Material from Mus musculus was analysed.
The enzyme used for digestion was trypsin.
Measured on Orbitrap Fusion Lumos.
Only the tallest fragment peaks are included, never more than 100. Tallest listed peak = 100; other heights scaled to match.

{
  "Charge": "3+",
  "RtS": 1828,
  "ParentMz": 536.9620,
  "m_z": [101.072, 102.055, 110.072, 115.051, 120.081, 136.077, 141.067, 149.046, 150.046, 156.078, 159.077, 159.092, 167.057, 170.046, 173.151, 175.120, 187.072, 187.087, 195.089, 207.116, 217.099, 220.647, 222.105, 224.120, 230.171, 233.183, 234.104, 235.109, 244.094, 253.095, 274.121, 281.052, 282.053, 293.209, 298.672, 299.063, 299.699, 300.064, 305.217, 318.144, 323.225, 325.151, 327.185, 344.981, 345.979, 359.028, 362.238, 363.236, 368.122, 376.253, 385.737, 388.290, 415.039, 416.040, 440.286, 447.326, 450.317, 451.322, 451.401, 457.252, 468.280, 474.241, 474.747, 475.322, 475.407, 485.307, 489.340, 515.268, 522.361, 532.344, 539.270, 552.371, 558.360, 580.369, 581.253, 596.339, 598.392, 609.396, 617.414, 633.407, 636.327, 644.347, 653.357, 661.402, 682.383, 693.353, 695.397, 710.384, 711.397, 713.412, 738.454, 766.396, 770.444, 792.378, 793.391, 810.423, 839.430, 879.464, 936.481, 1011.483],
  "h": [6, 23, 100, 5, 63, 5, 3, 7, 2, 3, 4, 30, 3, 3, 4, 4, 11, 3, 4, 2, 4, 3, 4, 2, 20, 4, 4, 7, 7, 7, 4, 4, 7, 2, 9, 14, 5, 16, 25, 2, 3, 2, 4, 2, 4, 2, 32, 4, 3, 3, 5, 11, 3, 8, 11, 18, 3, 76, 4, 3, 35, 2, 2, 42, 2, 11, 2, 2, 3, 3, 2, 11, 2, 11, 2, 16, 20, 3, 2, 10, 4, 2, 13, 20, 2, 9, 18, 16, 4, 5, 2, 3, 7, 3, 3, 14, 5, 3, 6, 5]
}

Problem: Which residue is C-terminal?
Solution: Lysine (K).

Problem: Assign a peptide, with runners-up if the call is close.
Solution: [TMTpro]-YQGGEGDFK[TMTpro], probability 90%

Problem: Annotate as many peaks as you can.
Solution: Q immonium 101.072, E immonium 102.055, F immonium 120.081, Y immonium 136.077, int. GGE 244.094, y2++ 299.699, tag ion 305.217, a1 440.286, y1 451.322, b1 468.280, b2 596.339, y2 598.392, b3-NH3 636.327, b3 653.357, a4 682.383, b4-NH3 693.353, b4 710.384, y3 713.412, y4 770.444, b5 839.430, b7 1011.483

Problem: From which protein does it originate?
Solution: Claudin-10 (Cldn10, Q9Z0S6), residues 209 to 217.

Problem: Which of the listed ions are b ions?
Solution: b1, b2, b3, b4, b5 and b7.